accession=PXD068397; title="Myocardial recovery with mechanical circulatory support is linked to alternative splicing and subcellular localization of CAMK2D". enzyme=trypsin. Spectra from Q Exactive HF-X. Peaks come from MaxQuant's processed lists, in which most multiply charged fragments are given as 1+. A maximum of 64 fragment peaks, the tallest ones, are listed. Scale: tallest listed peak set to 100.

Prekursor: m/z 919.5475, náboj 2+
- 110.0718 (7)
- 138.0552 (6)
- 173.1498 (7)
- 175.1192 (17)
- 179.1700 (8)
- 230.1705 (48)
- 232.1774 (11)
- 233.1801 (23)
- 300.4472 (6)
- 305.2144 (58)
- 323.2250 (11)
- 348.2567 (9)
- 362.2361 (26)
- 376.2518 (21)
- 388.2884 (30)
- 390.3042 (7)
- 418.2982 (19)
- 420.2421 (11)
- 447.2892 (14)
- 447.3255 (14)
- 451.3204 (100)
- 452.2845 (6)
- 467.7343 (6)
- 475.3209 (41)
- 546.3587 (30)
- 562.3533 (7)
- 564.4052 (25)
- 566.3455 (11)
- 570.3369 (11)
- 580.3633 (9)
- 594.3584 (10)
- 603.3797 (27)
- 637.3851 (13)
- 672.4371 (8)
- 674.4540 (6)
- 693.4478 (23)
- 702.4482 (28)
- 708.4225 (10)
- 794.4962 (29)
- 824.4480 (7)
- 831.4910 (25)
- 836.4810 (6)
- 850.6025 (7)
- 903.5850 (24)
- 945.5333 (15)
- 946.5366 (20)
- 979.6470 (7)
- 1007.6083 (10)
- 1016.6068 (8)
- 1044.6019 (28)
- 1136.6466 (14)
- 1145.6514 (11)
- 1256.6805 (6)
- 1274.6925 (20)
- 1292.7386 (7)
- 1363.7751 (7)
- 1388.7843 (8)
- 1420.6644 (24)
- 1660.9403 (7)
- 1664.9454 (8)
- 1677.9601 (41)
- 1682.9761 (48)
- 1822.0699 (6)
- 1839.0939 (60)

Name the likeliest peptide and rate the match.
{"(+304.21)-GLAGVENVTELK(+304.21)": "99%"}

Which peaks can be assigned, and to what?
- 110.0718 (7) ?
- 138.0552 (6) ?
- 173.1498 (7) ?
- 175.1192 (17) ?
- 179.1700 (8) ?
- 230.1705 (48) ?
- 232.1774 (11) ?
- 233.1801 (23) ?
- 300.4472 (6) ?
- 305.2144 (58) whole tag
- 323.2250 (11) ?
- 348.2567 (9) ?
- 362.2361 (26) b1
- 376.2518 (21) ?
- 388.2884 (30) ?
- 390.3042 (7) ?
- 418.2982 (19) ?
- 420.2421 (11) ?
- 447.2892 (14) ?
- 447.3255 (14) a2
- 451.3204 (100) y1
- 452.2845 (6) ?
- 467.7343 (6) ?
- 475.3209 (41) b2
- 546.3587 (30) b3
- 562.3533 (7) ?
- 564.4052 (25) y2
- 566.3455 (11) ?
- 570.3369 (11) ?
- 580.3633 (9) ?
- 594.3584 (10) ?
- 603.3797 (27) b4
- 637.3851 (13) ?
- 672.4371 (8) ?
- 674.4540 (6) a5
- 693.4478 (23) y3
- 702.4482 (28) b5
- 708.4225 (10) ?
- 794.4962 (29) y4
- 824.4480 (7) ?
- 831.4910 (25) b6
- 836.4810 (6) ?
- 850.6025 (7) ?
- 903.5850 (24) ?
- 945.5333 (15) b7
- 946.5366 (20) ?
- 979.6470 (7) ?
- 1007.6083 (10) y6
- 1016.6068 (8) a8
- 1044.6019 (28) b8
- 1136.6466 (14) y7
- 1145.6514 (11) b9
- 1256.6805 (6) b10-18
- 1274.6925 (20) b10
- 1292.7386 (7) y9
- 1363.7751 (7) y10
- 1388.7843 (8) ?
- 1420.6644 (24) ?
- 1660.9403 (7) ?
- 1664.9454 (8) ?
- 1677.9601 (41) ?
- 1682.9761 (48) ?
- 1822.0699 (6) ?
- 1839.0939 (60) ?

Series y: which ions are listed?
y1, y2, y3, y4, y6, y7, y9 and y10.

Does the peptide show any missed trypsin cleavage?
There are none.